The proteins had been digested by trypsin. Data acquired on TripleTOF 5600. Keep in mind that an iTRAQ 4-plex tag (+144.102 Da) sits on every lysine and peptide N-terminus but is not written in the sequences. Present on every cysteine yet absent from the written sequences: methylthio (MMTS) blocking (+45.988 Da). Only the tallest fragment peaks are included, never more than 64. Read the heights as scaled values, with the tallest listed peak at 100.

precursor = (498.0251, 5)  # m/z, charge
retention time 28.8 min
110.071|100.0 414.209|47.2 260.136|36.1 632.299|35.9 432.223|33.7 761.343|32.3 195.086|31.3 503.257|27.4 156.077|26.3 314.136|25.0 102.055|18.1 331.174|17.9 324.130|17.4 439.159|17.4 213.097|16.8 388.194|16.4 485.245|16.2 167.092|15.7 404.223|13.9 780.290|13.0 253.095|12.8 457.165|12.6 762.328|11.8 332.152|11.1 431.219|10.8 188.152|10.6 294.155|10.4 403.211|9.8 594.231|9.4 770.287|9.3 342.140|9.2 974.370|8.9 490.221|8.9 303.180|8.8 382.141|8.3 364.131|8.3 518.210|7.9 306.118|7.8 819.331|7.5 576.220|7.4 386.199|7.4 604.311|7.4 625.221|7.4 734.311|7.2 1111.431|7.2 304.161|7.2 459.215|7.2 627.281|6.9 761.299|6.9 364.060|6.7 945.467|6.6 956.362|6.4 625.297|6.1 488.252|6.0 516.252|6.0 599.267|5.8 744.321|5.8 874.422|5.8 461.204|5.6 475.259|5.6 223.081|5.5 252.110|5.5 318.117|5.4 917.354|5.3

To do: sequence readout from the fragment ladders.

Neutral precursor mass: 2485.089 Da, from m/z 498.0251 at charge 5+.

y ions: C-terminus first, starting mass water plus a proton (19.018):
y1 156.077: +137.059 = H
y2 213.097: +57.020 = G
y3 342.140: +129.043 = E
y4 457.165: +115.025 = D
y5 594.231: +137.066 = H
y7 780.290: +186.059 = possibly A + D, or E + G (order not shown)
y8 917.354: +137.064 = H
y9 974.370: +57.016 = G
y10 1111.431: +137.061 = H
Taking the last y ion from MH+ leaves 1374.67 = a stretch of undetermined residues

b-ion ladder, read starting at the N-terminus, from a single proton (1.007):
b1 260.136: +259.129 = D with the terminal +144.10
b2 331.174: +71.038 = A
b3 432.223: +101.049 = T
b4 503.257: +71.034 = A
b5 632.299: +129.042 = E
b6 761.343: +129.044 = E
b7 874.422: +113.079 = L/I
b8 945.467: +71.045 = A

From b 945.467, y 1111.431 and the neutral mass: 430.21 = a stretch of undetermined residues

What the steps support is DATAEELA<430.21>HGH<186.059>HDEGH; they leave the rest open. L = Leu or Ile.

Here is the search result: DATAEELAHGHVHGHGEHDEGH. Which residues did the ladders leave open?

Gap 430.21 -> HGHV (430.208)
Gap 186.059 -> GE (186.064)
Calculated mass 2485.088 Da; observed 2485.089 Da.

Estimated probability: 99%
Annotation: 102.055 is E immonium, 110.071 is H immonium, 156.077 is y1, 195.086 is y2-H2O, 213.097 is y2, 252.110 is int. GHG, 253.095 is int. HD, 260.136 is b1, 294.155 is int. GHV, 303.180 is a2, 324.130 is y3-H2O, 331.174 is b2, 342.140 is y3, 404.223 is a3, 414.209 is b3-H2O, 432.223 is b3, 439.159 is y4-H2O, 457.165 is y4, 475.259 is a4, 485.245 is b4-H2O, 503.257 is b4, 576.220 is y5-H2O, 594.231 is y5, 632.299 is b5, 761.343 is b6, 780.290 is y7, 874.422 is b7, 917.354 is y8, 945.467 is b8, 956.362 is y9-H2O, 974.370 is y9, 1111.431 is y10